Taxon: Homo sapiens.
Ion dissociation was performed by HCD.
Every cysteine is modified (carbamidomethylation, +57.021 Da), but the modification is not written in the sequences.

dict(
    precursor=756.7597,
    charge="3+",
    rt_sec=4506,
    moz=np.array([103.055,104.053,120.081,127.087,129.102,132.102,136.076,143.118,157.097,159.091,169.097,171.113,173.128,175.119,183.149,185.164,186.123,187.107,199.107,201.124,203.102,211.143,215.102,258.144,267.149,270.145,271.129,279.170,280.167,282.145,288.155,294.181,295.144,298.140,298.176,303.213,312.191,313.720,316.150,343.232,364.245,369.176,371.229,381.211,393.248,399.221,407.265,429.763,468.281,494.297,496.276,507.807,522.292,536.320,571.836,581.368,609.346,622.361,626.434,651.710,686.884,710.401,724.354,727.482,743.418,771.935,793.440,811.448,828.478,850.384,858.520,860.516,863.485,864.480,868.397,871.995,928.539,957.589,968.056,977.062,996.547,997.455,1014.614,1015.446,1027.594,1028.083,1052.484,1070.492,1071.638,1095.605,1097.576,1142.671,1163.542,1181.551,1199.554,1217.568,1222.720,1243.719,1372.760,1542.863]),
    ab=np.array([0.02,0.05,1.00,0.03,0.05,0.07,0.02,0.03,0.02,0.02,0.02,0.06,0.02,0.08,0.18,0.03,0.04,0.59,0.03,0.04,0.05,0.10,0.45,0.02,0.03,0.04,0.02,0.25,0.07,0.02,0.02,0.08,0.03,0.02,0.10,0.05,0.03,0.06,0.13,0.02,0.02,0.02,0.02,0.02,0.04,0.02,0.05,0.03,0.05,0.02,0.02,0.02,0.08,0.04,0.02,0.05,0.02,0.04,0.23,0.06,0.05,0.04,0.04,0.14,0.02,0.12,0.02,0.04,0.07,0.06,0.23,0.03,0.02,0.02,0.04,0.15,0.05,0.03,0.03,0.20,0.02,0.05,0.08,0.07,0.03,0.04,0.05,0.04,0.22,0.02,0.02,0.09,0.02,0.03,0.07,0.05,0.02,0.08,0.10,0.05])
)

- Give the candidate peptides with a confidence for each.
  DVTPLSLGIETAGGVMTPLIKR (confidence 99%)

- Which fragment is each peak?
  104.053 [Imm-M] | 129.102 [int GV-CO] | 143.118 [int LG-CO] | 157.097 [int GV] | 171.113 [int LG] | 173.128 [int VT-CO] | 175.119 [y1+] | 183.149 [int PL-CO] | 187.107 [a2+] | 199.107 [int TP] | 201.124 [int VT] | 211.143 [int PL] | 215.102 [b2+] | 258.144 [int SLG] | 280.167 [int VTP-H2O] | 288.155 [a3+] | 294.181 [int TPL-H2O] | 298.140 [b3-H2O+] | 298.176 [int VTP] | 303.213 [y2+] | 312.191 [int TPL] | 313.720 [y5++] | 316.150 [b3+] | 364.245 [y6++] | 371.229 [int LSLG] | 399.221 [int TPLS] | 429.763 [y7++] | 468.281 [int PLSLG] | 507.807 [y9++] | 536.320 [y10++] | 571.836 [y11++] | 581.368 [int PLSLGI] | 622.361 [y12++] | 626.434 [y5+] | 651.710 [y19+++] | 686.884 [y13++] | 727.482 [y6+] | 743.418 [y14++] | 771.935 [y15++] | 828.478 [y16++] | 858.520 [y7+] | 863.485 [y17-NH3++] | 871.995 [y17++] | 928.539 [y18++] | 957.589 [y8+] | 968.056 [y19-H2O++] | 977.062 [y19++] | 1014.614 [y9+] | 1027.594 [y20++] | 1071.638 [y10+] | 1142.671 [y11+] | 1243.719 [y12+] | 1372.760 [y13+] | 1542.863 [y15+]